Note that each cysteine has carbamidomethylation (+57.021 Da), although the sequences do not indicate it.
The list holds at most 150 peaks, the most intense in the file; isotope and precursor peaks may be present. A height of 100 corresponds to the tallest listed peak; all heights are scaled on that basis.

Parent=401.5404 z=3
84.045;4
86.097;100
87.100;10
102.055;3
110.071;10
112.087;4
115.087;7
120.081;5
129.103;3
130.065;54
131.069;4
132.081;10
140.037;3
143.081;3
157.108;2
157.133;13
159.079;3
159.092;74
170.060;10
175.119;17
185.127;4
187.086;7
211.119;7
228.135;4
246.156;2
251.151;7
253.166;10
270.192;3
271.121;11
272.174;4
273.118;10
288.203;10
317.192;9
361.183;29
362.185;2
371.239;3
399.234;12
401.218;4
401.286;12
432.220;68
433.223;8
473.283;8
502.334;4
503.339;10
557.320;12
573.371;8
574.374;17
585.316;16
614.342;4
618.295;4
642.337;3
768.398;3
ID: LREWWAARD
How sure: high
Mods: none | Mass error: +0.1 ppm | Bonds covered: 5 of 8 | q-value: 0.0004 | Observed mass: 1201.599 Da | Order not fixed by the main ion series: L1-R2, A7-D9
Peak labels: 86.10 [immonium L/I], 159.09 [immonium W], 432.22 [y4], 361.18 [y3], 585.32 [b4], 557.32 [a4], 399.23 [b3], 273.12 [y2-NH3], 253.17 [b2-NH3], 87.10 [immonium L/I isotope], 433.22 [y4 isotope], 115.09 [int(AA-CO)], 112.09 [immonium R-NH3], 618.30 [y5], 84.05 [immonium E-H2O], 102.06 [immonium E], 270.19 [b2], 143.08 [int(AA)], 371.24 [a3], 362.19 [y3 isotope]

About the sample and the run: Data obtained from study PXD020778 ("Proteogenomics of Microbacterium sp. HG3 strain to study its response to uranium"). This one is from Microbacterium sp. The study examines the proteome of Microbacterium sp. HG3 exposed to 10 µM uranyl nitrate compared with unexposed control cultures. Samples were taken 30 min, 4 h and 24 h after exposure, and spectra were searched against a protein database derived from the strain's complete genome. Experimental condition: strain: HG3. Protein digestion was performed with trypsin. Recorded on Q Exactive HF.